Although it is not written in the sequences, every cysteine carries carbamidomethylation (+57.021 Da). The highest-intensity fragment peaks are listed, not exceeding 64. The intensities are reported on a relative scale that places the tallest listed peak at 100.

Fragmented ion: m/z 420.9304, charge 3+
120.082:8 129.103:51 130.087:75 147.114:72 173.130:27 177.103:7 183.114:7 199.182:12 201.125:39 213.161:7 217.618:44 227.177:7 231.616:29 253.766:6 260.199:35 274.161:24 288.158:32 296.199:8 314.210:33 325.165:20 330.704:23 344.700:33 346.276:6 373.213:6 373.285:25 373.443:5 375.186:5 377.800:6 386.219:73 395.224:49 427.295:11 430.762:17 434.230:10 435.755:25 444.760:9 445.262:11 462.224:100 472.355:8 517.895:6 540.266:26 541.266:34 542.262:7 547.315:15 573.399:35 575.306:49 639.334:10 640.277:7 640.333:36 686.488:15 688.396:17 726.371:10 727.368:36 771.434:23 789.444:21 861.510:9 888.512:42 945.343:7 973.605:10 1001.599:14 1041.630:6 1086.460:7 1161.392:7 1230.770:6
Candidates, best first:
1. [-17.0265]-QGRHLLTVLLK [0.99]
Mods: cyclisation to pyroglutamate on the N-terminus
Mass error: -1.6 ppm
Share of listed intensity explained: 73%
Backbone bonds with an ion: 8 of 10
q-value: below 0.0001
Order not fixed by the main ion series: Q1-R3
Assignments: 129.10 -> y1-H2O, 130.09 -> y1-NH3, 147.11 -> y1, 173.13 -> internal-TV-CO, 183.11 -> internal-TV-H2O, 199.18 -> internal-LL-CO, 201.13 -> internal-TV, 213.16 -> internal-VL, 227.18 -> internal-LL, 231.62 -> b4^2, 260.20 -> y2, 288.16 -> b5^2, 296.20 -> internal-LTV-H2O, 314.21 -> internal-LTV, 325.17 -> b3, 344.70 -> b6^2, 373.29 -> y3, 386.22 -> b7-H2O^2, 395.22 -> b7^2, 427.30 -> internal-LLTV, 434.23 -> a4, 435.76 -> b8-H2O^2, 444.76 -> b8^2, 462.22 -> b4, 472.36 -> y4, 547.32 -> a5, 573.40 -> y5, 575.31 -> b5, 686.49 -> y6, 688.40 -> b6, 771.43 -> b7-H2O, 789.44 -> b7, 888.51 -> b8, 973.61 -> a9, 1001.60 -> b9

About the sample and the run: Digestion protease: trypsin. Fragment spectra were generated by HCD and measured on Orbitrap Exploris 480.